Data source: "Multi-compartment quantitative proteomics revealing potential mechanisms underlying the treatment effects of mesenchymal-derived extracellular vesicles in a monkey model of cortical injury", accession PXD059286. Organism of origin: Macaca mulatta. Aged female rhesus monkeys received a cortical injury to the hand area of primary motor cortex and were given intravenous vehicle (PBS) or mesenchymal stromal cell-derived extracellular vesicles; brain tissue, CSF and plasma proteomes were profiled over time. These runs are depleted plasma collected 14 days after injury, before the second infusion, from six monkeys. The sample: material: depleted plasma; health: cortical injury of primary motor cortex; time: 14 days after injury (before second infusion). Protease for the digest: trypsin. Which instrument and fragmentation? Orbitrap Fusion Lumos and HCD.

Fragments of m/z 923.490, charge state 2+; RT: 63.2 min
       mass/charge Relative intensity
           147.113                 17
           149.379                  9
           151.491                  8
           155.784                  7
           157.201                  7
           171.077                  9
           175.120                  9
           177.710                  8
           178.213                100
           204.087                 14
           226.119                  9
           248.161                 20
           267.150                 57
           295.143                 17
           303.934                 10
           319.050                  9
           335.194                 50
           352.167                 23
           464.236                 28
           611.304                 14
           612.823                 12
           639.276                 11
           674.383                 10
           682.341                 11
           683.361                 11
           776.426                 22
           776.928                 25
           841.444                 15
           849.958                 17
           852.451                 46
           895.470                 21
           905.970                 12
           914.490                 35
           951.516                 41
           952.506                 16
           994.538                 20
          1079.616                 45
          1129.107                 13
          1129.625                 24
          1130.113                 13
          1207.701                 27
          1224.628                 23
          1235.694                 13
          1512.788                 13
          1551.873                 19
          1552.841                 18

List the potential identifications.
{"FFGEGTKKVGLAFESTK": "near certain"}

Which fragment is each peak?
mz,ion
147.113,y(1)
248.161,y(2)
267.150,a(2)
295.143,b(2)
335.194,y(3)
352.167,b(3)
464.236,y(4)
611.304,y(5)
639.276,b(6)
674.383,y(13)-H2O²⁺
682.341,y(6)
683.361,b(13)-NH3²⁺
776.426,y(15)²⁺
776.928,y(15)²⁺ 13C
841.444,b(16)-H2O²⁺
849.958,y(16)²⁺
852.451,y(8)
895.470,b(8)
914.490,p-H2O²⁺
951.516,y(9)
994.538,b(9)
1079.616,y(10)
1207.701,y(11)
1235.694,b(12)

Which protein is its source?
Apolipoprotein B-100 (APOB, F7CEU1), residues 294 to 310; the same sequence is also encoded elsewhere (other genes: 1).

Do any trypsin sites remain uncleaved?
2, namely after K7 and K8.

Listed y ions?
y1, y2, y3, y4, y5, y6, y8, y9, y10, y11, y15 and y16.

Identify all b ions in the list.
b2, b3, b6, b8, b9 and b12.